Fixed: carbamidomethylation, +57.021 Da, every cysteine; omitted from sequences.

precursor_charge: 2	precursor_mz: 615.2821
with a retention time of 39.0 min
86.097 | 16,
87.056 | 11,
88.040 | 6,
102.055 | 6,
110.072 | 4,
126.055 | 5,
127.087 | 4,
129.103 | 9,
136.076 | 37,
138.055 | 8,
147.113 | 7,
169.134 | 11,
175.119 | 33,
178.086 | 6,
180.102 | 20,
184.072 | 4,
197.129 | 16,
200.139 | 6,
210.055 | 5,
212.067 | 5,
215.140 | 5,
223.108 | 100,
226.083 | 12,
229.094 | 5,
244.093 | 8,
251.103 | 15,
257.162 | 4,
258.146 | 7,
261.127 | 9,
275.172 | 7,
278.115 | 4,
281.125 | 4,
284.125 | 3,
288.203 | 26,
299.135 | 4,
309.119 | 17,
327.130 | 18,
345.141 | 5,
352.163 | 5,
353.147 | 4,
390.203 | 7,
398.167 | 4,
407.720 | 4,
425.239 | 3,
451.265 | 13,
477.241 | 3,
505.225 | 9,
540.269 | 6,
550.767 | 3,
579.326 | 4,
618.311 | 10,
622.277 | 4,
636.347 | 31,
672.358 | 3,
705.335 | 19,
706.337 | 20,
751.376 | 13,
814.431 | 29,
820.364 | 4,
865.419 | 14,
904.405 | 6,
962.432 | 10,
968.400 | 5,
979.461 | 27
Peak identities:
175.119,y1
288.203,y2
451.265,y3
579.326,y4
636.347,y5
751.376,y6
865.419,y7
979.461,y8
251.103,b2
962.432,y8-17
223.108,a2
229.094,NN internal
278.115,YN internal
86.097,immonium L/I
87.056,immonium N
88.040,immonium D
136.076,immonium Y
Top hit: SYNNDGQYIR, 0.99
Chemical formula: C52H76N16O19
Monoisotopic mass: 1228.5473 Da
Precursor error: +1.9 ppm
Share of listed intensity explained: 50%
Bonds covered: 8 of 9
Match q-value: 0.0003
Order taken from the database: S1-Y2
Another precursor seems to contribute: ENTAPVIDDQK, charge 2, m/z 615.30; its peaks: y1 147.113, b2 244.093, y2 275.172, b3 345.141, y4 505.225, y5 618.311, y7 814.431

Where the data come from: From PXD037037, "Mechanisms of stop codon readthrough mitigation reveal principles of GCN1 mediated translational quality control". Species listed for the study: Caenorhabditis elegans and Homo sapiens. Enzyme: trypsin. The instrument in this experiment was Q Exactive HF; ions were fragmented by HCD.